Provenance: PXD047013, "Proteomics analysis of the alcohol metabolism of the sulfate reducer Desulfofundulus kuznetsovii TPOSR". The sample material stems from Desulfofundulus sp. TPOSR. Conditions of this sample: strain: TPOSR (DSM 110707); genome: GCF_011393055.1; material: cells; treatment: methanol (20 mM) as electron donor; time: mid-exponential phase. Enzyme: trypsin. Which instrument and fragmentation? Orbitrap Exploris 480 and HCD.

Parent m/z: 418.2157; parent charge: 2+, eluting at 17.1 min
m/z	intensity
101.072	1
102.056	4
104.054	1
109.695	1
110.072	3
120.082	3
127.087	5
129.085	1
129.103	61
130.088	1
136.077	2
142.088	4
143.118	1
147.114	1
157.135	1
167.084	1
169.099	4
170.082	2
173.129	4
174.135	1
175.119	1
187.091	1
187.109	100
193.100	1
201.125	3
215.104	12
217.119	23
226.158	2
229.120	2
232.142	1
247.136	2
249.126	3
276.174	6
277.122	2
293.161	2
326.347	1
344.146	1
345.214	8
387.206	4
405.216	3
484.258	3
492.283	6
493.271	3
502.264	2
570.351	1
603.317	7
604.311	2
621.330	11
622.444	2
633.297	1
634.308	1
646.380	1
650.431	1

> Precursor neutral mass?
Subtract 1.00728 from the m/z and multiply the result by 2: 834.417 Da.

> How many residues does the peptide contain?
The peptide has 7 residues.

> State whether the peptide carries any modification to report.
No.

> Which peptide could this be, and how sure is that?
DVEFKPT (high)

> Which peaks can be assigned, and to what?
217.119 [y2], 345.214 [y3], 492.283 [y4], 621.330 [y5], 215.104 [b2], 344.146 [b3], 102.056 [y1-H2O], 603.317 [y5-H2O], 187.109 [a2], 201.125 [internal-VE-CO], 226.158 [internal-KP], 229.120 [internal-VE], 276.174 [internal-FK], 387.206 [internal-EFK-H2O], 405.216 [internal-EFK], 120.082 [F immonium]